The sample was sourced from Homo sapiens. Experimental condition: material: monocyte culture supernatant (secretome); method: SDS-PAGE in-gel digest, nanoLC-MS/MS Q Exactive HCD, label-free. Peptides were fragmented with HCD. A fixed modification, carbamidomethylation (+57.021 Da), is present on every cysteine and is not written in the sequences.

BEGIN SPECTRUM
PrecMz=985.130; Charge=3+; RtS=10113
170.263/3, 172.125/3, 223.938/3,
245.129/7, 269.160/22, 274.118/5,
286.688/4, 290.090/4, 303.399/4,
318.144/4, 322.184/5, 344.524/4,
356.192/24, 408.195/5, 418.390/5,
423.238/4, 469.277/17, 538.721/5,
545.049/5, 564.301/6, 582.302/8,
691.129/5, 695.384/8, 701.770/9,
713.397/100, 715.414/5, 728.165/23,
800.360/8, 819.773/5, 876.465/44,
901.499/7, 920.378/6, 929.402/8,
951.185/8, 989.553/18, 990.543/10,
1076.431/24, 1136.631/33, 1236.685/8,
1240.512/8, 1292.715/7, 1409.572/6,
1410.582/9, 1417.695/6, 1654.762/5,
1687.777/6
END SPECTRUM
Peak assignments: 713.397 = y6+, 876.465 = y7+, 1136.631 = y9+, 1076.431 = b9+, 356.192 = y3+, 269.160 = y2+, 989.553 = y8+, 469.277 = y4+, 1410.582 = b12-H2O+ M+1, 929.402 = b8+, 582.302 = int PFLSH, 695.384 = y6-H2O+, 800.360 = b7+, 245.129 = int PF, 1292.715 = y11+, 1409.572 = b12-H2O+, 408.195 = int YPF, 322.184 = b3+, 538.721 = b9++, 423.238 = b4+
Suggested sequence: LAHTDFDEM[+15.9949]YSTFSGVFLYPFLSHL
Posterior probability: 0.99
Modified residues: oxidation on M9 | Calculated mass: 2952.3680 Da | Species: Homo sapiens | Observed mass: 2952.368 Da | Residues whose order the peaks leave open: L1-H3, D5-D7, Y10-S14, G15-V16, P20-F21, H24-L25